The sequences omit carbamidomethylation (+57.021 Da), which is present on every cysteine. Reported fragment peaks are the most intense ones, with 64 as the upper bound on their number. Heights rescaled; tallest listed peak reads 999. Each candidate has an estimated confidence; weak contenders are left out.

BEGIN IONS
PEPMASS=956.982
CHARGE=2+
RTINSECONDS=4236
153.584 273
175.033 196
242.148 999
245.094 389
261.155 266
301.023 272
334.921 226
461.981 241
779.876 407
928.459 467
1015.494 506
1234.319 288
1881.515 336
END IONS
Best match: LQIPM[+15.9949]EGLSPEEALQNK
Match probability: 0.90
Theoretical neutral mass: 1911.9612 Da
Protein match: Putative RNA polymerase sigma-E factor (Sigma-24) (NITMOv2_4588, A0A0K2GJ48)
Order taken from the database: L1-Q2, P4-L8, P10-Q15, N16-K17
Assigned peaks:
* 242.148 = b2
* 245.094 = int(PM[+15.9949])
* 261.155 = y2
* 779.876 = y14 2+
* 928.459 = y8
* 1015.494 = y9

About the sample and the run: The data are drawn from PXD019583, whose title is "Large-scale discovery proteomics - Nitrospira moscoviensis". The sample was obtained from Nitrospira moscoviensis. The sample: run type: fraction series; strain: M-1; genome: NZ_CP011801.1; material: cells; medium: NOB mineral salts medium with nitrite; setting: membrane bioreactor, steady state; extract: soluble protein fraction, high pH reversed-phase fractionated; fraction: high pH fraction 5. The digesting enzyme was trypsin. Mass spectrometer: Q Exactive.